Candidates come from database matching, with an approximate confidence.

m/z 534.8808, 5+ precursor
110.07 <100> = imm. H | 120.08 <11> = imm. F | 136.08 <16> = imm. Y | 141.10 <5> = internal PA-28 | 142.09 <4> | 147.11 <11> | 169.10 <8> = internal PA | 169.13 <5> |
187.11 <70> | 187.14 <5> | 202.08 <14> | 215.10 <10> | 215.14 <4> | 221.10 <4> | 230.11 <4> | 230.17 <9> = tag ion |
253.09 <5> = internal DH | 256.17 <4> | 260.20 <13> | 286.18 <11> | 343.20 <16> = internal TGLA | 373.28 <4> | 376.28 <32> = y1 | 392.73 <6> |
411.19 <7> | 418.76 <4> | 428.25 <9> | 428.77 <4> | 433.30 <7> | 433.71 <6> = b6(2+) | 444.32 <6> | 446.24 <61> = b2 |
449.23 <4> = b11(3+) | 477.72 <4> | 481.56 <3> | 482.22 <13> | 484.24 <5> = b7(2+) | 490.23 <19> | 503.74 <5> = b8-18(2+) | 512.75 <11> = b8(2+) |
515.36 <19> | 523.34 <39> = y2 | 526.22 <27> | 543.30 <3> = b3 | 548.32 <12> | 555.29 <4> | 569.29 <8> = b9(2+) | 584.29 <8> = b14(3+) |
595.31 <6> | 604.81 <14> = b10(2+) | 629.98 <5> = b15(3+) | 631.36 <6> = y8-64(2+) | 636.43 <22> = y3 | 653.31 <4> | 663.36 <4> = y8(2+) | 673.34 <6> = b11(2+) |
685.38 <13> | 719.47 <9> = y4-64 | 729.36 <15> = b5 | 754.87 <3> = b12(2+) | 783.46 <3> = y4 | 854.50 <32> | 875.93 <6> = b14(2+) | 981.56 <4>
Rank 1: [+229.1629]-TDPADHTGLAHYLEHM[+15.9949]LFK[+229.1629], probability 0.99
Mods: a TMT 6/10/11-plex tag on the N-terminus, oxidation on M16 and a TMT 6/10/11-plex tag on K19; Theoretical neutral mass: 2669.3678 Da; Share of listed intensity explained: 55%; Bond coverage: 15 of 18; Precursor neutral mass: 2669.368 Da; Residues the ladder does not order: T1-D2, A4-D5, L13-E14

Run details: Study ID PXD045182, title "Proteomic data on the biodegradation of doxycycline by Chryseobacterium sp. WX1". The sample derives from Chryseobacterium sp. P567. The sample: strain: WX1; material: cells; time: 24 h; medium: doxycycline degradation medium. Proteins were subjected to digestion with trypsin. MS instrument: Orbitrap Exploris 480 | fragmentation: HCD.